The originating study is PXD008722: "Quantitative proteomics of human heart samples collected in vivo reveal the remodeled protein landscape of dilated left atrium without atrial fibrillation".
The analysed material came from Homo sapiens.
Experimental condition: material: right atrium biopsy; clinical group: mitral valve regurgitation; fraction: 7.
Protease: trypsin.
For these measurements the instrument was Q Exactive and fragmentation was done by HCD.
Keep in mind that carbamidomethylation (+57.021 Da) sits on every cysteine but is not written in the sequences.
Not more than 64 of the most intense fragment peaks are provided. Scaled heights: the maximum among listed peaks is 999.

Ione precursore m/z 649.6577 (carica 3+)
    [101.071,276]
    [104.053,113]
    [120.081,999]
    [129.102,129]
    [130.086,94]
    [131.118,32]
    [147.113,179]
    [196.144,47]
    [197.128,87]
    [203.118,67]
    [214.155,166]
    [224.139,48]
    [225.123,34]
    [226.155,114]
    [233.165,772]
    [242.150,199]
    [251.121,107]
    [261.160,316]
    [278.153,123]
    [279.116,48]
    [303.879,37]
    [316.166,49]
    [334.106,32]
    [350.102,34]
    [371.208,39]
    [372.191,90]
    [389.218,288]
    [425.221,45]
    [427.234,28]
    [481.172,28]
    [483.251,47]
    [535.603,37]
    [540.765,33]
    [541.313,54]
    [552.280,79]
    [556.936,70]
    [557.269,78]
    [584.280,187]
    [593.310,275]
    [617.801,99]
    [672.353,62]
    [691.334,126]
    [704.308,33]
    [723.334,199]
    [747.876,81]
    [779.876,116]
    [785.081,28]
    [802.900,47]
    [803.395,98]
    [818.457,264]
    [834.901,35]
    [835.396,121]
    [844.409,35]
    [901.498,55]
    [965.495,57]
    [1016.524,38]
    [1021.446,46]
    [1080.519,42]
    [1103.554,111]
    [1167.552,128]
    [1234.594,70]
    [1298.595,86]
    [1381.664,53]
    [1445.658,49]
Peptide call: FLQLFMSDM(+15.99)PKPAFMK
Conf.: 99%
Lower-ranked matches: none close
Mods: oxidation on M9; Theoretical neutral mass: 1945.9504 Da; Mass error: +0.4 ppm; From protein: 5'-AMP-activated protein kinase subunit gamma-2 (PRKAG2, Q9UGJ0); Protein positions: 407-422; Protein's organism: Homo sapiens
Fragment ions:
  147.113 y1+
  278.153 y2+
  425.221 y3+
  593.310 y5+
  818.457 y7+
  965.495 y8+
  483.251 y8++
  1080.519 y9+
  540.765 y9++
  1167.552 y10+
  584.280 y10++
  1298.595 y11+
  1445.658 y12+
  723.334 y12++
  779.876 y13++
  261.160 b2+
  389.218 b3+
  129.102 y1-H2O+
  130.086 y1-NH3+
  901.498 y8-CH4SO+
  1016.524 y9-CH4SO+
  1103.554 y10-CH4SO+
  552.280 y10-CH4SO++
  1234.594 y11-CH4SO+
  1381.664 y12-CH4SO+
  691.334 y12-CH4SO++
  747.876 y13-CH4SO++
  834.901 y14-H2O++
  371.208 b3-H2O+
  372.191 b3-NH3+
  233.165 a2+
  214.155 int LQ-CO
  226.155 int PK
  242.150 int LQ
  251.121 int FM-CO
  279.116 int FM
  316.166 int PAF
  334.106 int MSD
  350.102 int SDM(+15.99)
  481.172 int FMSD
  541.313 int PKPAF
  672.353 int PKPAFM
  101.071 Imm-Q
  104.053 Imm-M
  120.081 Imm-F